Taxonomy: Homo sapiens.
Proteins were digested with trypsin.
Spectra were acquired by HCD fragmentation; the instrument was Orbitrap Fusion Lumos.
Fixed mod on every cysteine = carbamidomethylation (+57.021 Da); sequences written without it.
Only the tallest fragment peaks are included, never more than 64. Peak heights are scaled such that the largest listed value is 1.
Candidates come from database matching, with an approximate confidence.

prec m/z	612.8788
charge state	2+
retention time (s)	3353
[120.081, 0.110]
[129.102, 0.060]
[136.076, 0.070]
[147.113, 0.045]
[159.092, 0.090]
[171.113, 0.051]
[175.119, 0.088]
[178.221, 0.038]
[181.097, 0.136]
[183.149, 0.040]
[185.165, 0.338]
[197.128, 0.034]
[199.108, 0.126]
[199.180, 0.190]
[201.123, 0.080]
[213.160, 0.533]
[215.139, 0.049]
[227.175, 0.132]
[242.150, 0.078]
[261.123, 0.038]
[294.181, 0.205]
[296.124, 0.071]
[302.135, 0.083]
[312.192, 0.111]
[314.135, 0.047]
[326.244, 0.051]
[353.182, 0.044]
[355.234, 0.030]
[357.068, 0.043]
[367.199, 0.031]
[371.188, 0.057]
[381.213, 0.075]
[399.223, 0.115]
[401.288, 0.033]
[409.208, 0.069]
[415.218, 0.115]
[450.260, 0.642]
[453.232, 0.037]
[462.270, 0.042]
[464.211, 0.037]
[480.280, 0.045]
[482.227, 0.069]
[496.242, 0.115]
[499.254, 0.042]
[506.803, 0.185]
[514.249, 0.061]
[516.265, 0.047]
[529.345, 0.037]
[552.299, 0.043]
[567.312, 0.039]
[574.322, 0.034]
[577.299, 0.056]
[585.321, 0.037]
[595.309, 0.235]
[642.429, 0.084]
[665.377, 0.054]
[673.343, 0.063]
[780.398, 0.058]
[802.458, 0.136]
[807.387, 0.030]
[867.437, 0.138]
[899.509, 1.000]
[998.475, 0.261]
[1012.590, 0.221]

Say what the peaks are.
175.12	y1+ +R
401.29	y3+ +LL
529.35	y4+ +Q
642.43	y5+ +L
802.46	y6+ +C
899.51	y7+ +P
450.26	y7++
1012.59	y8+ +L
506.80	y8++
213.16	b2+ +LV
326.24	b3+ +L
185.17	a2+
199.18	int(LL-CO)
227.18	int(LL)
242.15	int(LQ)
355.23	int(LQL)

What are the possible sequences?
LVLPCLQLLR
Confidence: high
Close rivals: none

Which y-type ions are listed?
y1, y3, y4, y5, y6, y7 and y8.